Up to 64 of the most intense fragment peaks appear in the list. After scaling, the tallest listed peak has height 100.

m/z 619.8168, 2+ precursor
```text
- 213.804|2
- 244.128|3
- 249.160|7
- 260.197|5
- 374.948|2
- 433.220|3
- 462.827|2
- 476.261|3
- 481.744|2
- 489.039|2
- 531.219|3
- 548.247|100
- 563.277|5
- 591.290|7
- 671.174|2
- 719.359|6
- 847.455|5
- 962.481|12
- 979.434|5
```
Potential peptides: {"LYDKTENDIK": "99%"}
PTMs: none
Formula: C54H87N13O20
Monoisotopic mass: 1237.6190 Da
Intensity explained: 26%
Cleavages seen: 5 of 9
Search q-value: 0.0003
From protein: 26S proteasome subunit RPT4 (RPT4, P53549)
Residues: 87-96
Organism: Saccharomyces cerevisiae
Residues the ladder does not order: T5-D8, I9-K10
Fragment assignments:
  249.16 a2
  260.20 y2
  481.74 y8^2
  563.28 y9^2
  719.36 y6
  847.46 y7
  962.48 y8
  979.43 b8

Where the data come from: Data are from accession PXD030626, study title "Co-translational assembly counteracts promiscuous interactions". The sample analysed here came from Saccharomyces cerevisiae. Conditions of this sample: material: affinity pull-down eluate. Proteolysis: trypsin. The instrument used was Orbitrap Fusion Lumos. These are deconvoluted peaks, so an ion of higher charge, the precursor included, can appear at its 1+ m/z.